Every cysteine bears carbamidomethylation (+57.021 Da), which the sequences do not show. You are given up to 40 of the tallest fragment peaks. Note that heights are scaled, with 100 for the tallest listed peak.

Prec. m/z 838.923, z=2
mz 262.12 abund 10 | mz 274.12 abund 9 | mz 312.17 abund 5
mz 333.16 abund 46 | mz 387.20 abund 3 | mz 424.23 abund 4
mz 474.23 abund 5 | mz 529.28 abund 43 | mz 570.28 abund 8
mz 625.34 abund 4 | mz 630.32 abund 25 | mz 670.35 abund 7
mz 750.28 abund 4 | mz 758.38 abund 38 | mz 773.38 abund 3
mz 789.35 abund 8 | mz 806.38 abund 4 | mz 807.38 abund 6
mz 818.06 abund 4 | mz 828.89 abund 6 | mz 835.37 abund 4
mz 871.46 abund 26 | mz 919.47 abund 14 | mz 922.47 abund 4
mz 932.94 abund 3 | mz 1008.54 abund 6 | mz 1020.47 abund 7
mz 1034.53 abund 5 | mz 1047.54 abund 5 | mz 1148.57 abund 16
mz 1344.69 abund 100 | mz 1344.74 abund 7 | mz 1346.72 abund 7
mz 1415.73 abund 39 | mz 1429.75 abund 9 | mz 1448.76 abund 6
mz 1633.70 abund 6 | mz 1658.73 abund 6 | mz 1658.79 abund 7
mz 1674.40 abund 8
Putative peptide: NFAPVNYIQTPQER
Assignment confidence: 99%
Modifications: none | Intensity explained: 72% | Bond coverage: 8 of 13 | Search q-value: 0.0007 | Protein match: TonB-dependent receptor (CCNA_02910, A0A0H3CBS1) | Protein's organism: Caulobacter vibrioides | Stretches of unproven order: N1-F2, P4-V5, P11-R14
Annotation: b2 262.12 | b3 333.16 | int PVNY 474.23 | b5 529.28 | y5 630.32 | y6 758.38 | b7-17 789.35 | b7 806.38 | y7 871.46 | b8 919.47 | y8 1034.53 | b10 1148.57 | y11 1344.69 | y12 1415.73

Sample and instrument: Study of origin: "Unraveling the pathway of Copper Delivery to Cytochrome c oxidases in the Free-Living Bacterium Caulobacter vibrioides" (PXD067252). This sample is of Caulobacter vibrioides NA1000 origin. Sample details: strain: NA1000; material: whole cells. Digestion protease: trypsin. MS/MS acquired on timsTOF Pro.